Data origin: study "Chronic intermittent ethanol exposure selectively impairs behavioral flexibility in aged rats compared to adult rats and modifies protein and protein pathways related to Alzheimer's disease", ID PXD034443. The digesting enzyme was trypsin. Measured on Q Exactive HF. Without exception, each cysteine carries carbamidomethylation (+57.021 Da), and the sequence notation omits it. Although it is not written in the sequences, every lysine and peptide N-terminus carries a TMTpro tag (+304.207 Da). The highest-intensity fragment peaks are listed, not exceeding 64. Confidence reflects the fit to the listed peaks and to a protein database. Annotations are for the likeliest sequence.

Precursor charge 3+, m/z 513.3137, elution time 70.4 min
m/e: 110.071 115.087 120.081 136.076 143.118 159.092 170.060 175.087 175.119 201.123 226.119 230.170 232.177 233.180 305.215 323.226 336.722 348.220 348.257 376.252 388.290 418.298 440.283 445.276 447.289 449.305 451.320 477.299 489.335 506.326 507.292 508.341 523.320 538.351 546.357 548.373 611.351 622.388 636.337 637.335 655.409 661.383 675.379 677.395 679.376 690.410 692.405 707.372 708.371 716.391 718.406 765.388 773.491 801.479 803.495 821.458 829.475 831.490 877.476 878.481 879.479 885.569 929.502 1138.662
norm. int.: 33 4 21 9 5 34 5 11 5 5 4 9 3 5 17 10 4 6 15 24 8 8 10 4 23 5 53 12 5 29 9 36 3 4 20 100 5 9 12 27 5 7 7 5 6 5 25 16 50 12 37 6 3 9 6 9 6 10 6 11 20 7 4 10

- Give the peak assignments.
  y2: 548.373
y1: 451.320
b1: 376.252
whole tag: 305.215
b4: 707.372
a1: 348.257
b3: 636.337
b2: 507.292
y6-NH3: 885.569
a4: 679.376
b6: 877.476

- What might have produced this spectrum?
  AMEAIGLPK, 99%

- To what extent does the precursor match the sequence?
  We calculate m/z 513.3138, so the error is -0.1 ppm.

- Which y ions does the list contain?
  y1 and y2.